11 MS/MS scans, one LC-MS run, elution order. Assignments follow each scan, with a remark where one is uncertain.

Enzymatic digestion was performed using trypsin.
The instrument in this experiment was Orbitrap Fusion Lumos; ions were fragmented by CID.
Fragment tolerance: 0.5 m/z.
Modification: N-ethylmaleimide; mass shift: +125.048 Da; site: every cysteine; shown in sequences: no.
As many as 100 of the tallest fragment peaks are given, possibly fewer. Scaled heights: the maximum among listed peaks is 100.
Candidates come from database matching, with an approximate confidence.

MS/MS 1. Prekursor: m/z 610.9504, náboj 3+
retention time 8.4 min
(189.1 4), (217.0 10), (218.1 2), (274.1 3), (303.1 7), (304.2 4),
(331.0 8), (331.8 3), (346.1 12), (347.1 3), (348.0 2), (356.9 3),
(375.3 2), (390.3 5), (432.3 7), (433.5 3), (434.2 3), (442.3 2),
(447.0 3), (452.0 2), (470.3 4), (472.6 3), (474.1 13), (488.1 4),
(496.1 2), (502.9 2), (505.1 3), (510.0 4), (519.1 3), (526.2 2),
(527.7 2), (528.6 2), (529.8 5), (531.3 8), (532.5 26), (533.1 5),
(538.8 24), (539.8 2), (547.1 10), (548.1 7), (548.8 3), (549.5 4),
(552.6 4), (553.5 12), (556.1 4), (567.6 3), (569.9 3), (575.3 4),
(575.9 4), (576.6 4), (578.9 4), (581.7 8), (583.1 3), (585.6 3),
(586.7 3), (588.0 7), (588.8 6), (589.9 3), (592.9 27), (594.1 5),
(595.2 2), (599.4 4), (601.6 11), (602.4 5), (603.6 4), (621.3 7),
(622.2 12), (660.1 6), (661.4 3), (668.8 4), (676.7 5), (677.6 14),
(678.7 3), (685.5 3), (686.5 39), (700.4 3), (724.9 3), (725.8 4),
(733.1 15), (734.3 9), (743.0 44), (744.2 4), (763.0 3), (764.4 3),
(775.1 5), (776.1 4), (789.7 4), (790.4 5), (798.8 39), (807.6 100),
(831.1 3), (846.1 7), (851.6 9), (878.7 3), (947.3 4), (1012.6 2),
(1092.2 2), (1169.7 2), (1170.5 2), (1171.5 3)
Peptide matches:
- SEEIEHSN(+0.98)QDLDERK picked at isotope +1 (0.70)
- SEEIEHSNQ(+0.98)DLDERK picked at isotope +1 (0.10)
- SEEIEHSNQDLDERK picked at isotope +2 (0.10)
Either deamidation, or the instrument picked a heavier isotope.
Marked peaks, taking the likeliest candidate:
- b2, 217.0
- y2, 303.1
- b3, 346.1
- y13+++, 538.8
- y4, 547.1
- y9++, 553.5
- y14+++, 581.7
- y10++, 622.2
- y11-H2O++ or y11-NH3++, 677.6
- y11++, 686.5
- y12++, 743.0
- y13-NH3++ or y13-H2O++, 798.8
- y13++, 807.6

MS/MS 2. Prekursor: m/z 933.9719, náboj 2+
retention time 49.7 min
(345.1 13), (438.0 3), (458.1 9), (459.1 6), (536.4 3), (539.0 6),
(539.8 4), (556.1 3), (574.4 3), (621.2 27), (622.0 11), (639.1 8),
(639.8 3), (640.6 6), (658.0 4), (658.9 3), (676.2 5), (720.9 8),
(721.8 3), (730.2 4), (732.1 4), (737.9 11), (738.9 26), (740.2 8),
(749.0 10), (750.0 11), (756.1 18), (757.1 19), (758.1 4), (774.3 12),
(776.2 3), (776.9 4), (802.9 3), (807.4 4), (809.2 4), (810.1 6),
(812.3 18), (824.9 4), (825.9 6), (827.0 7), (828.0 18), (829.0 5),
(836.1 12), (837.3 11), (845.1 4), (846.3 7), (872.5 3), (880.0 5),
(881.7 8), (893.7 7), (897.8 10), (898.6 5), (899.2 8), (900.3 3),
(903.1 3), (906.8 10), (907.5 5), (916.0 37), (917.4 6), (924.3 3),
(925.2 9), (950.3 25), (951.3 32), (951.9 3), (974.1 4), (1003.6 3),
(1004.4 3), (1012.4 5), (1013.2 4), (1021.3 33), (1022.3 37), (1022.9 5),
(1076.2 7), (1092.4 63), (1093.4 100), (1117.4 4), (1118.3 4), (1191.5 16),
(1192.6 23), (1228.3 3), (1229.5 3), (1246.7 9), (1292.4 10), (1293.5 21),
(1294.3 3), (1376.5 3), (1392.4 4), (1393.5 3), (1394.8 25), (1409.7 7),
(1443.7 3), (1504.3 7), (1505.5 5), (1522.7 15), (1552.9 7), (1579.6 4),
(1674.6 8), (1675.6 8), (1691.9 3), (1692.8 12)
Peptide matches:
- NEAGTTTVAANSQ(+0.98)YLGIR (0.70)
- NEAGTTTVAAN(+0.98)SQYLGIR (0.20)
Marked peaks, taking the likeliest candidate:
- y3, 345.1
- y4, 458.1
- b6-H2O, 556.1
- y5, 621.2
- y5 isotope, 622.0
- b7-NH3, 658.0
- y6, 750.0
- b8-H2O, 756.1
- b8-NH3, 757.1
- b8-NH3 isotope, 758.1
- b8, 774.3
- y15++, 776.9
- y16++, 812.3
- b10-NH3, 899.2
- b10-NH3 isotope, 900.3
- b10, 916.0
- y8, 951.3
- b11-H2O, 1012.4
- y9, 1022.3
- y10, 1093.4
- b12, 1117.4
- y11, 1192.6
- b13-H2O, 1228.3
- y12, 1293.5
- y13-H2O, 1376.5
- b14-NH3, 1392.4
- b14-NH3 isotope, 1393.5
- y13, 1394.8
- b15, 1522.7
- b16, 1579.6
- b17-H2O, 1674.6
- b17, 1692.8

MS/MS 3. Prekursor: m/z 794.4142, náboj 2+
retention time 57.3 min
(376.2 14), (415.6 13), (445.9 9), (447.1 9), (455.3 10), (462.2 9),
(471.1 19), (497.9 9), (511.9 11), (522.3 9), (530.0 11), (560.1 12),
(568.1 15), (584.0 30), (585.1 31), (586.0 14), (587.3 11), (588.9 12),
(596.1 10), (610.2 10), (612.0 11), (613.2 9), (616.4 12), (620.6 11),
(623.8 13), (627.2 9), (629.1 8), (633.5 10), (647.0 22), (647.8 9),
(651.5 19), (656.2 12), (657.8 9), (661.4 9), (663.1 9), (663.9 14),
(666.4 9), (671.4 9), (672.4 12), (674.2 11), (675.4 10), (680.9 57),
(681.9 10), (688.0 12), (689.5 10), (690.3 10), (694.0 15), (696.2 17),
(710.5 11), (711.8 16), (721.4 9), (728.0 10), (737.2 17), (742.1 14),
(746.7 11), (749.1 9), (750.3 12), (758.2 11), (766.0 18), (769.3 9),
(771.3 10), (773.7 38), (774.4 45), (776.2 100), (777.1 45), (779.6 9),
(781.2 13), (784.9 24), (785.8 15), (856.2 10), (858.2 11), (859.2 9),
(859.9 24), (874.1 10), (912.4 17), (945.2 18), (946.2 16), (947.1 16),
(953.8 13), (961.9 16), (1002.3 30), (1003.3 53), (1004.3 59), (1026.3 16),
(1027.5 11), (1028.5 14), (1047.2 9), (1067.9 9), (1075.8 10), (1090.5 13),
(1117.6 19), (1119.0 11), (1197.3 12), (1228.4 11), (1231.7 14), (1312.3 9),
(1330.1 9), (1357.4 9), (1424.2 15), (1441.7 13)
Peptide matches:
- NLENIGSGLQNAVEK picked at isotope +2 (0.30)
- another sequence or form (0.70)
Marked peaks:
- y4, 445.9
- b4, 471.1
- y5, 560.1
- b5, 584.0
- y6, 688.0
- b7, 728.0
- y8, 858.2
- y9, 945.2
- y10, 1002.3
- b10, 1026.3
- b10 isotope, 1027.5

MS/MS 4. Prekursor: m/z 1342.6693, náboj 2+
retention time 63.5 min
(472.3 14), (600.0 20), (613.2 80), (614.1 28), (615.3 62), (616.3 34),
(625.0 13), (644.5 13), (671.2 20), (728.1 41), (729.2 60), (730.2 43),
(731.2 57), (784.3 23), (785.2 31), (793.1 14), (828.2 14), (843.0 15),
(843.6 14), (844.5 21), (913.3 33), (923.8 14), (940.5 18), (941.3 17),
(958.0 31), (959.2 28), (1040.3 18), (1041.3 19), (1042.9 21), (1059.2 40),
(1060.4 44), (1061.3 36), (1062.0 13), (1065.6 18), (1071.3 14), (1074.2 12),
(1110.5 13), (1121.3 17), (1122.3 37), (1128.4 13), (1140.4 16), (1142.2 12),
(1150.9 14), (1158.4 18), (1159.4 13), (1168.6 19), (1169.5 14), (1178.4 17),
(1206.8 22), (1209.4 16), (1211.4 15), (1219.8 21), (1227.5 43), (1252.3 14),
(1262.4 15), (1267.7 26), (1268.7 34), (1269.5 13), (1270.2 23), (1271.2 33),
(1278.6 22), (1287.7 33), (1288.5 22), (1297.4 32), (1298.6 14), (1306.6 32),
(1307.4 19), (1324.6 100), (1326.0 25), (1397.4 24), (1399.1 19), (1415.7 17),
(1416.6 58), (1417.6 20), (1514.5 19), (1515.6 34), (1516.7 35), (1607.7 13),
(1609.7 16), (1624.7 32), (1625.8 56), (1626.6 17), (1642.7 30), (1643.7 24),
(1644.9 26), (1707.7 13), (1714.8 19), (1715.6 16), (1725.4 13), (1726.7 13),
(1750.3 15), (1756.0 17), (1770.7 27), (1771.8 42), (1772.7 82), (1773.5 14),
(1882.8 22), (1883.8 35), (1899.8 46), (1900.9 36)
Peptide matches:
- AAEEAAQIQGAQVEQ(+0.98)VTDNNGLQAVK picked at isotope +1 (0.60)
- AAEEAAQIQGAQVEQVTDNN(+0.98)GLQAVK picked at isotope +1 (0.15)
- AAEEAAQIQGAQ(+0.98)VEQVTDNNGLQAVK picked at isotope +1 (0.05)
- another sequence or form (0.20)
Marked peaks, taking the likeliest candidate:
- y6, 615.3
- b7, 671.2
- y7, 729.2
- b8, 784.3
- b11, 1040.3
- y22++, 1142.2
- y11, 1158.4
- y11 isotope, 1159.4
- b13, 1267.7
- y24++, 1271.2
- y25++, 1306.6
- y13, 1416.6
- y13 isotope, 1417.6
- y14, 1515.6
- y14 isotope, 1516.7
- b16-NH3, 1607.7
- b16, 1624.7
- y15, 1643.7
- y15 isotope, 1644.9
- b17-H2O, 1707.7
- y16, 1714.8
- y17, 1771.8
- y18-NH3, 1882.8
- y18, 1899.8
- y18 isotope, 1900.9

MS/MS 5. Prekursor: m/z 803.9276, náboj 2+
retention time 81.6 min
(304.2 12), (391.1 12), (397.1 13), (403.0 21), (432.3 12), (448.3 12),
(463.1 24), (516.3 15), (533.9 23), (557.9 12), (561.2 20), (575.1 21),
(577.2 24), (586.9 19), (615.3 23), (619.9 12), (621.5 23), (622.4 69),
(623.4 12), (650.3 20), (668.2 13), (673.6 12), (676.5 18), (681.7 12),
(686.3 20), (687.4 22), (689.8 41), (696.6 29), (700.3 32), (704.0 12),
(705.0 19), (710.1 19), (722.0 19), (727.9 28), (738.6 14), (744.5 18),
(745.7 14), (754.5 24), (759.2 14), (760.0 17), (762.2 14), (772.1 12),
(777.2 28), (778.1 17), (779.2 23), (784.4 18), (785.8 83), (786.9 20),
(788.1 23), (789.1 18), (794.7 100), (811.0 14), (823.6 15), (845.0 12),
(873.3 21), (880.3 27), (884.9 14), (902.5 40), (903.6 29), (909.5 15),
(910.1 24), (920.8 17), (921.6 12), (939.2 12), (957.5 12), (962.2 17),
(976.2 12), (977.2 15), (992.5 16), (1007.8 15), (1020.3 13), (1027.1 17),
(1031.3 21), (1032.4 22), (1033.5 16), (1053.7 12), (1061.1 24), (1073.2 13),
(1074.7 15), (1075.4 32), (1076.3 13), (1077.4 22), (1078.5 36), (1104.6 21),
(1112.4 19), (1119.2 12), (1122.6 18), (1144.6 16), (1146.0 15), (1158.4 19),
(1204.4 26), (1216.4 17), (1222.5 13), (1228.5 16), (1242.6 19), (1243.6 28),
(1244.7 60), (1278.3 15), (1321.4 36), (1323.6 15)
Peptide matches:
- NIYALEGTEVLVER picked at isotope +1 (0.99)
Marked peaks:
- y2, 304.2
- b3, 391.1
- y3, 403.0
- y4, 516.3
- y5, 615.3
- b6-H2O, 686.3
- b6-NH3, 687.4
- y12++, 689.8
- y6, 744.5
- p-H2O++, 794.7
- y8, 902.5
- y8 isotope, 903.6
- y10, 1144.6

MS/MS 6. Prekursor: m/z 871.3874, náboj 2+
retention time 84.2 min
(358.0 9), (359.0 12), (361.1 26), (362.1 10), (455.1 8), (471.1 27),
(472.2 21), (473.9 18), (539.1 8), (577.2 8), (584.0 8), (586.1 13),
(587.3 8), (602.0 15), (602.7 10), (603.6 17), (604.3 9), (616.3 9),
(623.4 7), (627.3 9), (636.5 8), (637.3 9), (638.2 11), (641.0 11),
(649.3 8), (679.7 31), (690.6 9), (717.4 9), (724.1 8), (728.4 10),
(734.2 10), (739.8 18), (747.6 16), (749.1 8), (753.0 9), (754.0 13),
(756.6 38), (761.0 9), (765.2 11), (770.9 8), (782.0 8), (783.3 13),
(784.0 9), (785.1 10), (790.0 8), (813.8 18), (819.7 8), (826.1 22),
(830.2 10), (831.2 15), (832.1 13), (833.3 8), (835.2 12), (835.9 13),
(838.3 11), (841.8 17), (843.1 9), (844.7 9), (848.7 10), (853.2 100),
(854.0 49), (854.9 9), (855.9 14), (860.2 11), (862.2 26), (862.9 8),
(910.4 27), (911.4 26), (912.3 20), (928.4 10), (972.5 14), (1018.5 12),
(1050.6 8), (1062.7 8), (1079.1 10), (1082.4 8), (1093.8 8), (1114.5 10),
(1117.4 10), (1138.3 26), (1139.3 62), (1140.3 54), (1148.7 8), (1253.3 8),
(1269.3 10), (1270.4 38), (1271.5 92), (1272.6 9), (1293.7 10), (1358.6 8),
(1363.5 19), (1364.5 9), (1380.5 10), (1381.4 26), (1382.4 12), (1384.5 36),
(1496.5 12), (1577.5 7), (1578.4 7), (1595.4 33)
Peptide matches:
- DNQLMCGTDYIDVK picked at isotope +2 (0.85)
- DN(+0.98)QLMCGTDYIDVK picked at isotope +1 (0.10)
- DNQ(+0.98)LMCGTDYIDVK picked at isotope +1 (0.05)
Either deamidation, or the instrument picked a heavier isotope.
Marked peaks, taking the likeliest candidate:
- b3, 358.0
- y3, 361.1
- b4, 471.1
- y4, 473.9
- b5-H2O, 584.0
- b5, 602.0
- y5, 637.3
- y6-H2O, 734.2
- b6, 830.2
- y7-H2O, 835.2
- y7, 853.2
- y7 isotope, 854.0
- y8, 910.4
- y9, 1138.3
- y10, 1269.3

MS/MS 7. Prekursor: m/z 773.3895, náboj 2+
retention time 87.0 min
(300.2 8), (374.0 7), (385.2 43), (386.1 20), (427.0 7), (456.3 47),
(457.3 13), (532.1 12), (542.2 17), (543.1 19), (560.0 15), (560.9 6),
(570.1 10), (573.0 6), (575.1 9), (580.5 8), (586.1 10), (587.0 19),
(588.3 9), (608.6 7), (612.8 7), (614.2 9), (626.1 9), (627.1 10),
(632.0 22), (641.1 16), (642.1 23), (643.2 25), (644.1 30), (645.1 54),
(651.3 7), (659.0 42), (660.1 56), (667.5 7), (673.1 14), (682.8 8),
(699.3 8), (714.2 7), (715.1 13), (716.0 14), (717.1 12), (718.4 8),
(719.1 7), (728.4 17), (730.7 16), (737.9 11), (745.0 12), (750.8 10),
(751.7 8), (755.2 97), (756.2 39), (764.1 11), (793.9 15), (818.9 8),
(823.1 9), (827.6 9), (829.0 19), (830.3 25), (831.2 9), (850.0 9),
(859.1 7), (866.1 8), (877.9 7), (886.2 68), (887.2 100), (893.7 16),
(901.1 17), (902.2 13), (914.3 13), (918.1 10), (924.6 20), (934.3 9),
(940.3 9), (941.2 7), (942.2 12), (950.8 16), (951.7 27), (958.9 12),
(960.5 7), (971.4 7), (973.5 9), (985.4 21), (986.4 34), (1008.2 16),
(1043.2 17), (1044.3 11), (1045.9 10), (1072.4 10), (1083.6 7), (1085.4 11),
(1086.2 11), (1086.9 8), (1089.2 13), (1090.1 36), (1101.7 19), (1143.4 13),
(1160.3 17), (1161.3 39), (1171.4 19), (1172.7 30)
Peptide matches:
- EMIWVGGGAGMAPLR picked at isotope +1 (0.99)
Marked peaks:
- b3, 374.0
- y3, 385.2
- y4, 456.3
- y4 isotope, 457.3
- a4, 532.1
- b4-H2O, 542.2
- b4, 560.0
- b4 isotope, 560.9
- y5-NH3, 570.1
- y6-H2O, 626.1
- b5-H2O, 641.1
- y6, 644.1
- b5, 659.0
- y7, 715.1
- b7-H2O or y8-NH3, 755.2
- b8, 830.3
- b8 isotope, 831.2
- y10, 886.2
- b9, 901.1
- b10-H2O, 940.3
- b10-H2O isotope, 941.2
- y11, 985.4
- b11, 1089.2
- b12, 1160.3
- y12, 1171.4

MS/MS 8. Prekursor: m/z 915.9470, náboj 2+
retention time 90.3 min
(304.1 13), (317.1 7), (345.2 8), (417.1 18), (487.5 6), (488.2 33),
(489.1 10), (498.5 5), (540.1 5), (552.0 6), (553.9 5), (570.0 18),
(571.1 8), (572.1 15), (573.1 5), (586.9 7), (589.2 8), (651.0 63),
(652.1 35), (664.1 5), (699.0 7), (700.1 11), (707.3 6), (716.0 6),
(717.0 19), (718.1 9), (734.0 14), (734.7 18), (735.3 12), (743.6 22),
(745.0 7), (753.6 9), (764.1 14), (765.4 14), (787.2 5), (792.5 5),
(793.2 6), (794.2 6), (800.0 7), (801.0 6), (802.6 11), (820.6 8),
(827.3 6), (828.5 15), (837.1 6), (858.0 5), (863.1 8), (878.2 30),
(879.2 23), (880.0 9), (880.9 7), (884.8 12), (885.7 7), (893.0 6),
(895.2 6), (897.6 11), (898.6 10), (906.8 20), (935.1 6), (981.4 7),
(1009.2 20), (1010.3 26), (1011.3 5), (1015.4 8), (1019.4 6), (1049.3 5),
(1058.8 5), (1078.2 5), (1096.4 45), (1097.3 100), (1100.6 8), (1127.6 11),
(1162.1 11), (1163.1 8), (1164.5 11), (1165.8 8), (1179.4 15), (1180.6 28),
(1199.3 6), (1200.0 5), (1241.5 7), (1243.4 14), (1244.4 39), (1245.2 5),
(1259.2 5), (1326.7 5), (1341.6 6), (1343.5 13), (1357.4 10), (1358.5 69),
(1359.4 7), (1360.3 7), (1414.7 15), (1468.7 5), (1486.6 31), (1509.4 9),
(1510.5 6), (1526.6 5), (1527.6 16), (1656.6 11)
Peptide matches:
- SSGIQN(+0.98)FSMNIYAIER (0.45)
- SSGIQNFSMNIYAIER picked at isotope +1 (0.30)
- SSGIQNFSMN(+0.98)IYAIER (0.15)
Either deamidation, or the instrument picked a heavier isotope.
Marked peaks, taking the likeliest candidate:
- y2, 304.1
- a4, 317.1
- b4, 345.2
- y3, 417.1
- y4, 488.2
- y4 isotope, 489.1
- b6-H2O, 570.0
- y5, 651.0
- y5 isotope, 652.1
- a7, 707.3
- b7-H2O, 717.0
- b7, 735.3
- y6, 764.1
- y7, 878.2
- p-H2O++, 906.8
- y8, 1009.2
- b10-H2O, 1049.3
- y9, 1096.4
- b11, 1180.6
- y10, 1243.4
- y11-NH3, 1341.6
- b12, 1343.5
- y11, 1358.5
- y11 isotope, 1359.4
- b13, 1414.7
- y12-H2O, 1468.7
- y12, 1486.6
- b14, 1527.6
- y14 or b15, 1656.6

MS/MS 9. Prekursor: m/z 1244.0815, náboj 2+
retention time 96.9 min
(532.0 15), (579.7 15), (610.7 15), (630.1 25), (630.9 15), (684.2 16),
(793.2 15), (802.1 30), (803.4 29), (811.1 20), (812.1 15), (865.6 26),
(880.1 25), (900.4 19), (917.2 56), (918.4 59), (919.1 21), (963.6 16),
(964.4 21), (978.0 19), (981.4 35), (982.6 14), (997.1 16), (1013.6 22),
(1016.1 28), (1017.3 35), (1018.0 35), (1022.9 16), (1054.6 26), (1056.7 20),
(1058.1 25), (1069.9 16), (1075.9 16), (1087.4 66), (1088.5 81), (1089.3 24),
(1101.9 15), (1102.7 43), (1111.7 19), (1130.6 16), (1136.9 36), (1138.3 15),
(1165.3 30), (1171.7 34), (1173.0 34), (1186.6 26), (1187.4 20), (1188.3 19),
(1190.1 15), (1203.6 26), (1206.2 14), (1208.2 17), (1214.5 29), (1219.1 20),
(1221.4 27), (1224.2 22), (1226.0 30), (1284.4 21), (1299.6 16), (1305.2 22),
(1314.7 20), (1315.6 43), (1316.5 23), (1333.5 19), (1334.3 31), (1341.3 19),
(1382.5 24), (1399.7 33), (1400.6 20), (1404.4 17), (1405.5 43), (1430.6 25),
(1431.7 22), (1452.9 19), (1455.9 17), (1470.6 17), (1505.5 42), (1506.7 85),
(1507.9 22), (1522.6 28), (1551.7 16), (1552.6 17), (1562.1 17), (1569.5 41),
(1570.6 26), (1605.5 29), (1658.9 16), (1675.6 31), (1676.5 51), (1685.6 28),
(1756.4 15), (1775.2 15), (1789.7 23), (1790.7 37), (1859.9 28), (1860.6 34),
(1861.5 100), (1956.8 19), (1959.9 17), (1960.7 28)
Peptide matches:
- ANNNLVACMDGAVAVDTAVQN(+0.98)NR picked at isotope +1 (0.35)
- ANNNLVACMDGAVAVDTAVQNN(+0.98)R picked at isotope +1 (0.30)
- ANNNLVACMDGAVAVDTAVQ(+0.98)NNR picked at isotope +1 (0.10)
- another sequence or form (0.25)
Marked peaks, taking the likeliest candidate:
- y4, 532.0
- y8-H2O, 900.4
- y8, 918.4
- y9, 1017.3
- y10, 1088.5
- y10 isotope, 1089.3
- y22++, 1208.2
- b12, 1299.6
- y13, 1315.6
- y13 isotope, 1316.5
- y14, 1430.6
- y14 isotope, 1431.7
- y16, 1789.7
- y18, 1959.9

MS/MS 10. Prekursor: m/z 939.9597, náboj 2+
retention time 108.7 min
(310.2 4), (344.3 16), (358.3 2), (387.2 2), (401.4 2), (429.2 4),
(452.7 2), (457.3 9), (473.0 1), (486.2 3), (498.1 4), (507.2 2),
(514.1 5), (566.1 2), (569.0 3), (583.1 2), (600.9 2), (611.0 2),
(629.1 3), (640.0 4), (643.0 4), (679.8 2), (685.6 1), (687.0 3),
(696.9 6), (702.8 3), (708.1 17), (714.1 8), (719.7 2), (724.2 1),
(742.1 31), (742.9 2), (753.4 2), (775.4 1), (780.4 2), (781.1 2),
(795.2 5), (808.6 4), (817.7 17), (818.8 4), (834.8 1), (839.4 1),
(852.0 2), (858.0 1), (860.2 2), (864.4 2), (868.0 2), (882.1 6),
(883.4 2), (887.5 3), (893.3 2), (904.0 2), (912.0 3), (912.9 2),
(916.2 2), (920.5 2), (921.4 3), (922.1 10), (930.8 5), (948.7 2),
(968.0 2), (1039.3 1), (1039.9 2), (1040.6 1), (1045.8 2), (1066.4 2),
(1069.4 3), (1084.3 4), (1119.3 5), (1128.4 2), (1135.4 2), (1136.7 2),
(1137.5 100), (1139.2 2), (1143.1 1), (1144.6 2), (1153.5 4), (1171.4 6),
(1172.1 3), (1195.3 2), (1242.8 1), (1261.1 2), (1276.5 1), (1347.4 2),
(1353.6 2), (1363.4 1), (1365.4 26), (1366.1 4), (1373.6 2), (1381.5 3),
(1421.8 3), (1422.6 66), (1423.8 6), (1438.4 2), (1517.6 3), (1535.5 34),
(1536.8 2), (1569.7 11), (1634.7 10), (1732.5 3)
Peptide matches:
- PFVLGCPTGSSPLGMYK (0.99)
Marked peaks:
- y2, 310.2
- b3, 344.3
- a4, 429.2
- b4, 457.3
- a5, 486.2
- y4, 498.1
- b5, 514.1
- y6, 708.1
- b6, 742.1
- y7, 795.2
- y15++, 817.7
- y9-H2O, 921.4
- b8-H2O or y9-NH3, 922.1
- p-H2O++, 930.8
- b10, 1084.3
- y11-H2O, 1119.3
- y11, 1137.5
- b11-H2O, 1153.5
- b11, 1171.4
- y12-H2O, 1347.4
- y12, 1365.4
- b13, 1381.5
- y13, 1422.6
- y13 isotope, 1423.8
- y14-H2O, 1517.6
- y14, 1535.5
- b15, 1569.7
- y15, 1634.7
- b16, 1732.5

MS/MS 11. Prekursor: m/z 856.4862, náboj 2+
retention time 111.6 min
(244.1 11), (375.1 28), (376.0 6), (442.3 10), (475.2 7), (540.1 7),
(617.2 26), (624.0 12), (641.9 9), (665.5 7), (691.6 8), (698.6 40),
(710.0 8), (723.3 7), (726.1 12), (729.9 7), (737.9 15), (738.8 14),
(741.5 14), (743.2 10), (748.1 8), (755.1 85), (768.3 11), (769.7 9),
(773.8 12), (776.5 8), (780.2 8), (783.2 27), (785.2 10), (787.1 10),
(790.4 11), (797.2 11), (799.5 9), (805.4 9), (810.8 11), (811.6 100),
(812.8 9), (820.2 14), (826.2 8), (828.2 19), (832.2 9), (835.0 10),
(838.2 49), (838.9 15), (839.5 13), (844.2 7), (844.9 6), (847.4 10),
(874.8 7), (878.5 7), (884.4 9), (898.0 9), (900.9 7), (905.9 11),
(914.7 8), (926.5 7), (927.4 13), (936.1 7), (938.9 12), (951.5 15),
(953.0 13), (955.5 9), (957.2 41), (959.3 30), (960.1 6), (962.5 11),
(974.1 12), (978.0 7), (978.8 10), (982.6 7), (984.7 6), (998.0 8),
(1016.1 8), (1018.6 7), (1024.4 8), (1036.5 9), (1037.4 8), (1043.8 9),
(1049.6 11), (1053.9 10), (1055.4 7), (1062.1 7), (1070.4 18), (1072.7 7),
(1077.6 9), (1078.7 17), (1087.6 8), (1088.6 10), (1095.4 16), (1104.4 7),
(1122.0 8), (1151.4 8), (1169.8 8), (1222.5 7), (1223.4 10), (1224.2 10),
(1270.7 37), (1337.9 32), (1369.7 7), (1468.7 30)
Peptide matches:
- NN(+0.98)LVSLINLLELMPK (0.65)
- N(+0.98)NLVSLINLLELMPK (0.35)
The site of the modification is ambiguous.
Marked peaks, taking the likeliest candidate:
- y2, 244.1
- y3, 375.1
- y3 isotope, 376.0
- b4, 442.3
- y5, 617.2
- b7, 755.1
- y14++, 799.5
- y7-NH3, 826.2
- p-H2O++, 847.4
- y8, 957.2
- b9, 982.6
- y9, 1070.4
- b10, 1095.4
- y11, 1270.7
- b12, 1337.9
- y12, 1369.7
- b13, 1468.7